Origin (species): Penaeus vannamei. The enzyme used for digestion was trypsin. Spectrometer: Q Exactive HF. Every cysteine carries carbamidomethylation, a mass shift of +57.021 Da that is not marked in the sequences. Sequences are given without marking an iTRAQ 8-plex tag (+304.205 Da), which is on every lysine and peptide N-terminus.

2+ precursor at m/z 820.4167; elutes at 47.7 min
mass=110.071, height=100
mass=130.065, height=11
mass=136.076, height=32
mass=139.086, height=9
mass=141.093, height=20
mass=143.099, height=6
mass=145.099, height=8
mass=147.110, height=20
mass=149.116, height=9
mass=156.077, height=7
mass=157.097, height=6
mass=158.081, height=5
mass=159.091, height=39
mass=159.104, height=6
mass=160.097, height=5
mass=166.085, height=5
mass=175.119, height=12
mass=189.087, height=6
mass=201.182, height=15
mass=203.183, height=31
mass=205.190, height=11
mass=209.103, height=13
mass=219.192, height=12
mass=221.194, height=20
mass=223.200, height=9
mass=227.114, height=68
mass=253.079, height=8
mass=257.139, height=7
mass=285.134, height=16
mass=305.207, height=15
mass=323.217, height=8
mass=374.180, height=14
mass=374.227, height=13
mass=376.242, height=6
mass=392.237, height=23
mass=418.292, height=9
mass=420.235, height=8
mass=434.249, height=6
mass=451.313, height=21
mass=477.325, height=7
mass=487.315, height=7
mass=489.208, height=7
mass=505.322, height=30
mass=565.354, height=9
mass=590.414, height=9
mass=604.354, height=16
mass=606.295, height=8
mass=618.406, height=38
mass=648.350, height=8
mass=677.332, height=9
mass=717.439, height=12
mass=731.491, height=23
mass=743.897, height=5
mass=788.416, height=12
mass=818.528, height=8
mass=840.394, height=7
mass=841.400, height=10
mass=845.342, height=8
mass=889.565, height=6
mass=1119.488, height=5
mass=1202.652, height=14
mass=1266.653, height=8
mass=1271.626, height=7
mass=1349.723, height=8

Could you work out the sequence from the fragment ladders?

Given a precursor m/z of 820.4167 and a charge of 2+, the neutral mass equals 1638.819 Da.

From the C-terminus, the y series, with water plus one proton (19.018) as its origin:
y2 227.114: +208.096 = perhaps A + H (order unknown)
y3 374.180: +147.066 = F
y4 489.208: +115.028 = D
Intact peptide (MH+) less the final y ion: 1150.62 = an unresolved gap

Take a proton (1.007) as the start and read the b series from the N-terminus:
b1 392.237: +391.230 = S with the terminal +304.21
b2 505.322: +113.085 = L/I
b3 618.406: +113.084 = L/I
b4 731.491: +113.085 = L/I
b5 818.528: +87.037 = S
b6 889.565: +71.037 = A
b ion 1266.653: +377.088 = an unresolved gap
From the last b ion to the whole peptide (MH+, less water): 355.16 = an unresolved gap

Between the cleavages of b 889.565 and y 489.208, by the precursor mass: 262.06 = perhaps D + M(+15.99) (order unknown)

That gives SLLLSA{262.06}DF{208.096}; these steps do not settle the rest. I and L are not distinguished.

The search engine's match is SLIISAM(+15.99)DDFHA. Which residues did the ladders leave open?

262.06 = M(+15.99)D (calculated 262.062)
208.096 = HA (calculated 208.096)
Peptide mass: 1638.823 Da (calculated).

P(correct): 99%
Fragment matches: imm H (110.07), y(2)-H2O (209.10), y(2) (227.11), y(3) (374.18), b(1) (392.24), a(2) (477.33), b(2)-H2O (487.32), y(4) (489.21), b(2) (505.32), a(3) (590.41), b(3) (618.41), b(4) (731.49), parent-CH4SO++ (788.42), b(5) (818.53), y(8)-CH4SO (845.34), b(6) (889.57), b(9)-CH4SO (1202.65), b(9) (1266.65), b(10)-CH4SO (1349.72)